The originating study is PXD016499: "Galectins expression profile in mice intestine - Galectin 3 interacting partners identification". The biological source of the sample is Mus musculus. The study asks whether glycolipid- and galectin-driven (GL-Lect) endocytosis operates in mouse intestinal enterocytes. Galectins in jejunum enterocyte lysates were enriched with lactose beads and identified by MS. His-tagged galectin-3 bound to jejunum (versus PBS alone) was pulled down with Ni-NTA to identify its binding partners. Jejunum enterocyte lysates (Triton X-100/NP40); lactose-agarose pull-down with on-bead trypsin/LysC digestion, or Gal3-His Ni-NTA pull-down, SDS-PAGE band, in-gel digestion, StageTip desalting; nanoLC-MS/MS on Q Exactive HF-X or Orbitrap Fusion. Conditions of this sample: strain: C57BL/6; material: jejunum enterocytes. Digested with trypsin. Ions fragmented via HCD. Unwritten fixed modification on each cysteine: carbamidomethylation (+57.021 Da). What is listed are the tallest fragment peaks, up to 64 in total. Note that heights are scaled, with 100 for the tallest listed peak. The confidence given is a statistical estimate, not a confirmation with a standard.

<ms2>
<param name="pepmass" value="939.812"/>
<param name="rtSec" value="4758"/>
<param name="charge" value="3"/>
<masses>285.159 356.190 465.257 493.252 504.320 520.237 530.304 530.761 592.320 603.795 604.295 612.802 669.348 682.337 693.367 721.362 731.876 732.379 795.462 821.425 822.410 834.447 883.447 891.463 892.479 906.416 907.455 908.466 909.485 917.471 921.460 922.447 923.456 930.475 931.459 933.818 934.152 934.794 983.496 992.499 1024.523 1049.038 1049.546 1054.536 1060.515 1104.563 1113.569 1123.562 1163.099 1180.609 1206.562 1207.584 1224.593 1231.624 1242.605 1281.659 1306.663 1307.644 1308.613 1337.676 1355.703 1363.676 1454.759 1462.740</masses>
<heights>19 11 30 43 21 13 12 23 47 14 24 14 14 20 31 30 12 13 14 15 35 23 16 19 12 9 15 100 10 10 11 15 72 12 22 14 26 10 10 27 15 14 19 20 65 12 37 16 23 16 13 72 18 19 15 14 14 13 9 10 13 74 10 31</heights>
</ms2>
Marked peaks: b3 285.159; b4 356.190; a5 465.257; b5 493.252; y5 530.304; y9^2+ 530.761; b6 592.320; y10^2+ 604.295; b12-H2O^2+ 612.802; b13-H2O^2+ 669.348; y12^2+ 682.337; y6 693.367; b7 721.362; y13^2+ 731.876; y13^2+ 13C 732.379; y7 822.410; b8 834.447; b9 891.463; y8 923.456; p-H2O^3+ 933.818; p-H2O^3+ 13C 934.152; y18-H2O^2+ 983.496; y18^2+ 992.499; y19^2+ 1049.038; y19^2+ 13C 1049.546; b10 1054.536; y9 1060.515; y20-H2O^2+ 1104.563; y20^2+ 1113.569; b11-H2O 1123.562; y21^2+ 1163.099; y10 1207.584; b12-H2O 1224.593; y22^2+ 1231.624; b12 1242.605; y11 1306.663; b13-H2O 1337.676; b13 1355.703; y12 1363.676; b14 1454.759; y13 1462.740
Suggested sequence: AVNAHVELGYSTLVGVFHTEYGALNR (confident)
Modified residues: none | Elemental formula: C127H193N35O38 | Matched intensity: 72% | Backbone bonds with an ion: 18 of 25 | Protein match: Protein NipSnap homolog 3B (Nipsnap3b, Q9CQE1) | Protein positions: 168-193 | Precursor neutral mass: 2816.414 Da | Order not fixed by the main ion series: A1-N3, S11-T12, G22-R26